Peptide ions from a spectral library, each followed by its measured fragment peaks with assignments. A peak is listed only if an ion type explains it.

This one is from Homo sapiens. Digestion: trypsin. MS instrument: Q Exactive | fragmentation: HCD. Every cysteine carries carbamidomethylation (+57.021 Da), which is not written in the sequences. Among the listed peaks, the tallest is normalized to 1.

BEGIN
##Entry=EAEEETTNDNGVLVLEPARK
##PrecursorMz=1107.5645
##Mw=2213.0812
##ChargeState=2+
# M/Z	INTENSITY	ion
1755.898	0.125	y16
1626.860	0.368	y15
1609.843	0.080	y15-NH3
1525.820	0.381	y14
1508.825	0.073	y14-NH3
1501.660	0.065	b14
1424.776	0.377	y13
1407.746	0.074	y13-NH3
1402.608	0.080	b13
1310.757	0.271	y12
1289.522	0.085	b12
1272.522	0.082	b12-NH3
1195.739	0.483	y11
1190.465	0.070	b11
1172.437	0.081	b11-H2O
1098.537	0.674	precursor-H2O++
1081.679	0.217	y10
1024.649	0.073	y9
1019.395	0.100	b9
1007.510	0.110	y18++
942.985	0.109	y17++
925.599	0.496	y8
878.471	0.120	y16++
813.933	0.136	y15++
812.507	0.384	y7
772.311	0.082	b7-H2O
713.438	0.564	y6
689.274	0.078	b6
671.265	0.120	b6-H2O
600.354	0.483	y5
588.227	0.107	b5
570.209	0.067	b5-H2O
471.309	1.000	y4
459.181	0.082	b4
441.167	0.097	b4-H2O
330.133	0.108	b3
312.122	0.105	b3-H2O
259.094	0.142	internal EE
241.085	0.106	internal EE-H2O
201.090	0.070	b2
END
Confidence: 99%